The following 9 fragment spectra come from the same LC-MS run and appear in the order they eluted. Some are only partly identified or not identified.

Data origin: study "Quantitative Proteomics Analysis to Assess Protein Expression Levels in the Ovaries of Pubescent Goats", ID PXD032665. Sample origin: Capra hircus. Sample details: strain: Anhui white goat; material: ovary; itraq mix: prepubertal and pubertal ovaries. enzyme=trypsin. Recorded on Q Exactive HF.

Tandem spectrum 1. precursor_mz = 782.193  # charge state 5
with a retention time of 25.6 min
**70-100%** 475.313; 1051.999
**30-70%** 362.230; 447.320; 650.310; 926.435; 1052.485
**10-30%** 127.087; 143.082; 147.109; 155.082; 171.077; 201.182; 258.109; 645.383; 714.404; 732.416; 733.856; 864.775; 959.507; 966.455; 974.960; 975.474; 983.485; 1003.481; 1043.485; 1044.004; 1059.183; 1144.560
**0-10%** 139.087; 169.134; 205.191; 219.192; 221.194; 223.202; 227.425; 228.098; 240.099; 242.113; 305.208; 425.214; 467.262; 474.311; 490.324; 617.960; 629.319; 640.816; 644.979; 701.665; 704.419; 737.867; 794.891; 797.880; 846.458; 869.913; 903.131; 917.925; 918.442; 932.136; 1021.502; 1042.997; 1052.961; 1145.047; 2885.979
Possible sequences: {"[+304.2054]-GIP[+15.9949]GSP[+15.9949]GGPGSDGK[+304.2054]PGPP[+15.9949]GSQGETGRP[+15.9949]GPP[+15.9949]GSP[+15.9949]GPR": "fair, 65%"}
Measured neutral mass: 3905.929 Da
Ion assignments:
  1051.999 y22(2+)
  475.313 b2
  362.230 b1
  926.435 y19(2+)
  650.310 y20(3+)
  447.320 a2
  171.077 int. P[+15.9949]G
  732.416 b5
  1003.481 y21(2+)
  966.455 y10
  733.856 y15(2+)
  864.775 y24(3+)
  983.485 y28(3+)
  974.960 y20(2+)
  155.082 int. GP
  714.404 b5-18
  258.109 int. P[+15.9949]GS
  959.507 b8
  1059.183 y31(3+)
  645.383 b4
  143.082 int. P[+15.9949]G-28
  1043.485 y22-17(2+)
  127.087 int. GP-28
  228.098 int. P[+15.9949]GG
  640.816 y13(2+)
  903.131 y25(3+)
  701.665 y22(3+)
  869.913 y18(2+)
  797.880 y16(2+)
  240.099 int. P[+15.9949]GS-18
  617.960 y19(3+)
  242.113 int. PGS
  1021.502 y30(3+)
  425.214 y4-17
  1042.997 y22-18(2+)
  917.925 y19-17(2+)
  932.136 y26(3+)
  846.458 int. PGSDGK[+304.2054]

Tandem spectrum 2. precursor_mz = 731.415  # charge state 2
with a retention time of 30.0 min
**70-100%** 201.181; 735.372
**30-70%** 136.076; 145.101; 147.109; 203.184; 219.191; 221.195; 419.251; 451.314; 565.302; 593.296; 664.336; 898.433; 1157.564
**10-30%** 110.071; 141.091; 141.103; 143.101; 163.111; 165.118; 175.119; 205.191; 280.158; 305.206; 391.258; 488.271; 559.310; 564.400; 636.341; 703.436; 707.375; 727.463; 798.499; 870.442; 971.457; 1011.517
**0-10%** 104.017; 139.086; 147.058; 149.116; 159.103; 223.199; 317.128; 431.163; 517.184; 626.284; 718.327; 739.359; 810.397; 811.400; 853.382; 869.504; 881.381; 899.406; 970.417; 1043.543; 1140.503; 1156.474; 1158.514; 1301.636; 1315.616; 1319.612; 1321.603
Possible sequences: {"[+304.2054]-NC[+71.0371]AAYLK[+304.2054]": "good, 90%"}
PTMs: an iTRAQ 8-plex tag on the N-terminus, propionamide on C2 and an iTRAQ 8-plex tag on K7; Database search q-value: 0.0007; Measured neutral mass: 1460.815 Da; Order not fixed by the main ion series: none
Ion assignments:
  735.372 b4
  419.251 b1
  451.314 y1
  664.336 b3
  898.433 b5
  593.296 b2
  136.076 imm(Y)
  565.302 a2
  870.442 a5
  564.400 y2
  636.341 a3
  1011.517 b6
  727.463 y3
  707.375 a4
  798.499 y4
  391.258 a1
  317.128 int. C[+71.0371]AA

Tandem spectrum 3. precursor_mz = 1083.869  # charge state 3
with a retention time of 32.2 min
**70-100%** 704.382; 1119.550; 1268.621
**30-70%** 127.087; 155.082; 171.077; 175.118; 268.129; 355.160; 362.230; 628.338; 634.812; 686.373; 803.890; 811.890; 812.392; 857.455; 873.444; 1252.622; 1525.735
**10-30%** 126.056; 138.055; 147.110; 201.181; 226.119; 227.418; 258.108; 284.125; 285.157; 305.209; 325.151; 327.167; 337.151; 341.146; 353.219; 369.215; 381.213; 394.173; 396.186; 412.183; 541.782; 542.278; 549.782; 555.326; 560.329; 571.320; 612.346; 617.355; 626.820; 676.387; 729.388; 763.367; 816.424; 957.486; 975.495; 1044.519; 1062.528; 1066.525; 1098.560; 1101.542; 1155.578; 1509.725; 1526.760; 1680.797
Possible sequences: {"[+304.2054]-GPTGSP[+15.9949]GTSGPP[+15.9949]GLAGPP[+15.9949]GSP[+15.9949]GPQGSTGP[+15.9949]P[+15.9949]GIR": "fair, 65%"}
Measured neutral mass: 3248.585 Da
Ion assignments:
  704.382 b5
  1268.621 y13
  1119.550 b10
  812.392 y17(2+) iso1
  362.230 b1
  127.087 int. GP-28
  811.890 y17(2+)
  268.129 int. GPP[+15.9949]
  873.444 y9
  686.373 b5-18
  155.082 int. GP
  171.077 int. P[+15.9949]G
  634.812 y13(2+)
  175.118 y1
  355.160 int. SGPP[+15.9949]
  628.338 y6
  1525.735 y16
  1101.542 b10-18
  975.495 b8
  1062.528 b9
  571.320 y5
  729.388 y7
  676.387 a5
  560.329 b3
  617.355 b4
  325.151 int. GPP[+15.9949]G
  549.782 y11(2+)
  1044.519 b9-18
  226.119 int. PQ
  258.108 int. GSP[+15.9949]
  957.486 b8-18
  341.146 int. GP[+15.9949]P[+15.9949]G
  816.424 y8
  1098.560 y11
  396.186 int. P[+15.9949]GPQ
  284.125 int. GP[+15.9949]P[+15.9949]
  1155.578 y12
  763.367 y16(2+)
  381.213 int. PP[+15.9949]GL

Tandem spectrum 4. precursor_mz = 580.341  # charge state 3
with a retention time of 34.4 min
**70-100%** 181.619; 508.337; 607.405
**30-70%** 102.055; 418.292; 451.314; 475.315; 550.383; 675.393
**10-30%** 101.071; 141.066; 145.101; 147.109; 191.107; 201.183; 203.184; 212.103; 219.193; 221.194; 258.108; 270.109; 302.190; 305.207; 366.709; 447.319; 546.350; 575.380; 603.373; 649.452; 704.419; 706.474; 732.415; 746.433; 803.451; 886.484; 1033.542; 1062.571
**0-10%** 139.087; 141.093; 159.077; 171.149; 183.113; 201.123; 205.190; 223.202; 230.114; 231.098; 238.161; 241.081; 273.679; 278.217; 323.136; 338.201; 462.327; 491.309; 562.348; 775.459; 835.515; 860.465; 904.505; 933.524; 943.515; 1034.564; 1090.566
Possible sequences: {"[+304.2054]-IQEAGTE[+57.0215]VVK[+304.2054]": "fair, 70%"}
Measured neutral mass: 1738.001 Da
Ion assignments:
  102.055 imm(E)
  418.292 b1
  451.314 y1
  675.393 b3
  550.383 y2
  546.350 b2
  803.451 b5
  101.071 imm(Q)
  258.108 int. EAG
  746.433 b4
  886.484 b6-18
  649.452 y3
  212.103 int. AGT-18
  1062.571 a7
  1090.566 b7
  775.459 a5
  230.114 int. AGT
  904.505 b6
  835.515 y4

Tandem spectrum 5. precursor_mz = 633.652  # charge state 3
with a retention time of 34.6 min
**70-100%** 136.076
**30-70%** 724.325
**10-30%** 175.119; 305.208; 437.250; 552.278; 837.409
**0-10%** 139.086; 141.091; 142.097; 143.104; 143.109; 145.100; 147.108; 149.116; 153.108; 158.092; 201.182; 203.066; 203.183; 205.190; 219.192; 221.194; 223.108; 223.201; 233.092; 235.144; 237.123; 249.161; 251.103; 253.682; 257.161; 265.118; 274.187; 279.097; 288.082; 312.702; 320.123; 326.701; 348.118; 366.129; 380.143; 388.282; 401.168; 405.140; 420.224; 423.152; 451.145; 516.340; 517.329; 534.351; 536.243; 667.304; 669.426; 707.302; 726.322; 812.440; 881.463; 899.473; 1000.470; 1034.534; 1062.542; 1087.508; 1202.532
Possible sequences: {"[+304.2054]-KTYDSYLGDDYVR": "fair, 80%", "K[+304.2054]TYDSYLGDDYVR": "speculative, 20%"}
Measured neutral mass: 1897.934 Da
Ion assignments for the first candidate:
  136.076 imm(Y)
  724.325 y6
  437.250 y3
  837.409 y7
  175.119 y1
  552.278 y4
  516.340 b2-18
  237.123 int. TY-28
  279.097 int. YD
  223.108 int. SY-28
  881.463 b5-18
  288.082 int. GDD
  251.103 int. SY
  534.351 b2
  812.440 b4
  348.118 int. YDS-18
  517.329 b2-17
  899.473 b5
  667.304 y5
  257.161 y2-17
  203.066 int. DS
  1087.508 y9
  1000.470 y8
  451.145 int. GDDY
  366.129 int. YDS
  274.187 y2
  158.092 y1-17
  265.118 int. TY
  380.143 int. TYD
  420.224 y3-17
  401.168 int. LGDD
  1062.542 b6
  1202.532 y10
  707.302 y6-17
  233.092 int. SY-18
  669.426 a3

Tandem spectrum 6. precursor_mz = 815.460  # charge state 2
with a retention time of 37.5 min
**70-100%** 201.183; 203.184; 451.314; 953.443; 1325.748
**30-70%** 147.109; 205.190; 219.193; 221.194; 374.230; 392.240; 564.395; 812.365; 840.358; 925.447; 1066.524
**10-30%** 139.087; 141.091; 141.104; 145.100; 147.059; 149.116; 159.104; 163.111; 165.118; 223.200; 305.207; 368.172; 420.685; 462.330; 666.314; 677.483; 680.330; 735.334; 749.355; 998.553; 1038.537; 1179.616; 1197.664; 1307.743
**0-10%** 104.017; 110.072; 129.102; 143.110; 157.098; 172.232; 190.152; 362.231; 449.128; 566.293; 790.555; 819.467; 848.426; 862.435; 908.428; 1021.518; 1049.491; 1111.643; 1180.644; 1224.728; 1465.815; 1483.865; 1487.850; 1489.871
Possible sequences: {"[+304.2054]-SC[+57.0215]NC[+71.0371]LLLK[+304.2054]": "good, 90%"}
PTMs: an iTRAQ 8-plex tag on the N-terminus, carbamidomethylation on C2, propionamide on C4 and an iTRAQ 8-plex tag on K8; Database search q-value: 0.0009; Measured neutral mass: 1628.905 Da; Order not fixed by the main ion series: C2-N3
Ion assignments:
  953.443 b5
  451.314 y1
  840.358 b4
  1066.524 b6
  812.365 a4
  392.240 b1
  564.395 y2
  925.447 a5
  1179.616 b7
  666.314 b3
  677.483 y3
  790.555 y4
  1049.491 b6-17

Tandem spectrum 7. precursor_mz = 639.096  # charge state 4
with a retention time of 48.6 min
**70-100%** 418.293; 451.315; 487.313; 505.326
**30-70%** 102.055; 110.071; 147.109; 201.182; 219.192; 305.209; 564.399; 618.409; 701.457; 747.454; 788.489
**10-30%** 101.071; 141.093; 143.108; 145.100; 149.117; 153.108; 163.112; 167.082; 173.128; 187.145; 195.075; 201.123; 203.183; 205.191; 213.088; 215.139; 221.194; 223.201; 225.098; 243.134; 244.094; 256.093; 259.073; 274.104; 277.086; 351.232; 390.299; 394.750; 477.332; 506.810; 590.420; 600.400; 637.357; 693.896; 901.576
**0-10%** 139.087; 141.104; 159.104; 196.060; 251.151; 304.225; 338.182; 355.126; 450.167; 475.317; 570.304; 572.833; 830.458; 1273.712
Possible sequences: {"[+304.2054]-ISIEM[+15.9949]N[+0.9840]GTLEDQLSHLK[+304.2054]": "good, 85%"}
PTMs: an iTRAQ 8-plex tag on the N-terminus, oxidation on M5, deamidation on N6 and an iTRAQ 8-plex tag on K17; Measured neutral mass: 2552.355 Da; Order not fixed by the main ion series: M5-T8, D11-Q12
Ion assignments:
  505.326 b2
  451.315 y1
  487.313 b2-18
  418.293 b1
  564.399 y2
  788.489 y4
  102.055 imm(E)
  110.071 imm(H)
  305.209 tag ion
  747.454 b4
  701.457 y3
  618.409 b3
  600.400 b3-18
  173.128 int. SI-28
  351.232 y3(2+)
  637.357 y8(2+)
  225.098 int. SH
  590.420 a3
  259.073 int. EM[+15.9949]-18
  901.576 y5
  187.145 int. TL-28
  243.134 int. IE
  506.810 y6-17(2+)
  215.139 int. TL
  394.750 y4(2+)
  277.086 int. EM[+15.9949]
  693.896 y9(2+)
  101.071 imm(Q)
  256.093 int. N[+0.9840]GT-18
  390.299 a1
  477.332 a2
  201.123 int. SI
  274.104 int. N[+0.9840]GT
  244.094 int. DQ
  572.833 y7(2+)
  1273.712 y8
  251.151 int. HL
  338.182 int. LSH

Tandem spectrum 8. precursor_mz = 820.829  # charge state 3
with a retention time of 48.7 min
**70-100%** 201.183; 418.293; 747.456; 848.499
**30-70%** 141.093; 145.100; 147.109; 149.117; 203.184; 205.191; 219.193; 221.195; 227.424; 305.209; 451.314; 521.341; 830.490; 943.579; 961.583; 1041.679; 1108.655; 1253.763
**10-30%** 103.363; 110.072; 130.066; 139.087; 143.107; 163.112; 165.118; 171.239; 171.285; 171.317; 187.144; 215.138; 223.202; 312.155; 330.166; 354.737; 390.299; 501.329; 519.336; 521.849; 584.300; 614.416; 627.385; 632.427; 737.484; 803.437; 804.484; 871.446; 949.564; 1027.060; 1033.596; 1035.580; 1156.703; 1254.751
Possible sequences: {"[+304.2054]-LTLDTIFVPN[+0.9840]TGK[+304.2054]K[+304.2054]": "good, 90%"}
PTMs: an iTRAQ 8-plex tag on the N-terminus, deamidation on N10, an iTRAQ 8-plex tag on K13 and an iTRAQ 8-plex tag on K14; Measured neutral mass: 2459.465 Da; Order not fixed by the main ion series: T11-K13
Ion assignments:
  418.293 b1
  747.456 b4
  848.499 b5
  830.490 b5-18
  961.583 b6
  521.341 y4(2+)
  1253.763 y6
  1108.655 b7
  305.209 tag ion
  451.314 y1
  1041.679 y4
  943.579 b6-18
  519.336 b2
  501.329 b2-18
  627.385 y6(2+)
  312.155 int. VPN[+0.9840]
  1156.703 y5
  632.427 b3
  614.416 b3-18
  390.299 a1
  187.144 int. TL-28
  330.166 int. TLD
  215.138 int. TL

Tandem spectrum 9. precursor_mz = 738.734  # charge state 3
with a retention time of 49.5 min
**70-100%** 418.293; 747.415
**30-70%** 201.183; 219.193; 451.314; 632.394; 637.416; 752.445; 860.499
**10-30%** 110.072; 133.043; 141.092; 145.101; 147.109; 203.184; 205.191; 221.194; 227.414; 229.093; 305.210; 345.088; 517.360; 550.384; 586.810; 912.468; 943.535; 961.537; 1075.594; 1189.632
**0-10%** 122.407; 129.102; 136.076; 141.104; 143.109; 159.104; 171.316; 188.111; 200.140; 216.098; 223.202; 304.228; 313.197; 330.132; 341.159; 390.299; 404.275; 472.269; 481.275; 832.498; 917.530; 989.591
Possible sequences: {"[+304.2054]-IVDDLTNNLC[+57.0215]N[+0.9840]SVK[+304.2054]": "good, 90%"}
PTMs: an iTRAQ 8-plex tag on the N-terminus, carbamidomethylation on C10, deamidation on N11 and an iTRAQ 8-plex tag on K14; Measured neutral mass: 2213.180 Da; Order not fixed by the main ion series: none
Ion assignments:
  747.415 b4
  418.293 b1
  451.314 y1
  637.416 y3
  860.499 b5
  632.394 b3
  752.445 y4
  517.360 b2
  550.384 y2
  912.468 y5
  305.210 tag ion
  943.535 b6-18
  133.043 imm(C(cam))
  1075.594 b7
  961.537 b6
  1189.632 b8
  229.093 int. NN
  216.098 int. TN
  390.299 a1
  832.498 a5